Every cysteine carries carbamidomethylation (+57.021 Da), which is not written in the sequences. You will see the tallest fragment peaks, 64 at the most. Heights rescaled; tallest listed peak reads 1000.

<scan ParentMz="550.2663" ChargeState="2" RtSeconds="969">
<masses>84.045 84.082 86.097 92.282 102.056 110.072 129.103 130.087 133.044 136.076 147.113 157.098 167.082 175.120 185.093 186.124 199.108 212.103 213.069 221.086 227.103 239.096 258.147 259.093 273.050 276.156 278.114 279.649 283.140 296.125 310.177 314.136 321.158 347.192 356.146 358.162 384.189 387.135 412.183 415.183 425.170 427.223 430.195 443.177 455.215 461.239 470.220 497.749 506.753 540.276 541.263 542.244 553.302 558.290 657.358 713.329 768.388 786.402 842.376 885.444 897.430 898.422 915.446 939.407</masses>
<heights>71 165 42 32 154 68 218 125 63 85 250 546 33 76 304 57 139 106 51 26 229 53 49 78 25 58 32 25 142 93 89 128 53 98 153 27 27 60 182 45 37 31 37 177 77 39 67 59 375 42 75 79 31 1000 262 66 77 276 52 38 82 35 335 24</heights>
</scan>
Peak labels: Imm-E-H2O = 84.045, Imm-K-NH3 = 84.082, Imm-E = 102.056, y_1-H2O = 129.103, y_1-NH3 = 130.087, y_1 = 147.113, a_2 = 157.098, b_2-H2O = 167.082, b_2 = 185.093, int(PE-CO) = 199.108, int(PN) = 212.103, int(PE) = 227.103, y_2-H2O = 258.147, int(EE) = 259.093, y_2 = 276.156, y_5++ = 279.649, int(PNA) = 283.140, b_3-H2O = 296.125, b_3 = 314.136, y_3 = 347.192, int(PEE) = 356.146, int(EEV) = 358.162, int(PNAE) = 412.183, a_4 = 415.183, b_4-H2O = 425.170, b_4 = 443.177, int(PEEV) = 455.215, y_4 = 461.239, y_9-H2O++ = 497.749, y_9++ = 506.753, y_5-H2O = 540.276, precursor-H2O++ = 541.263, b_5 = 542.244, y_5 = 558.290, y_6 = 657.358, y_7-H2O = 768.388, y_7 = 786.402, y_8-H2O = 897.430, y_8-NH3 = 898.422, y_8 = 915.446
Peptide: SPEEVPNAEK (secure)
Mods: none; Chemical formula: C46H74N12O19; Monoisotopic mass: 1098.5193 Da; Mass error: -1.2 ppm; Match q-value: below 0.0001; Source protein: Imidazole glycerol phosphate synthase hisHF (FUG_LOCUS179030, A0A2H3GXZ0); Location: 33-42; Measured neutral mass: 1098.518 Da

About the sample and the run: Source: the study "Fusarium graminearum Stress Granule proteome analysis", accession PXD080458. The sample material stems from Fusarium graminearum. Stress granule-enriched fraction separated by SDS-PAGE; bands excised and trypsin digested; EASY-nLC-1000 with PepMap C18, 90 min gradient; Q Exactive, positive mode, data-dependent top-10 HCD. The sample: extract: stress granule-enriched fraction. The proteins were cleaved with trypsin. The mass spectrometer used for acquisition was Q Exactive.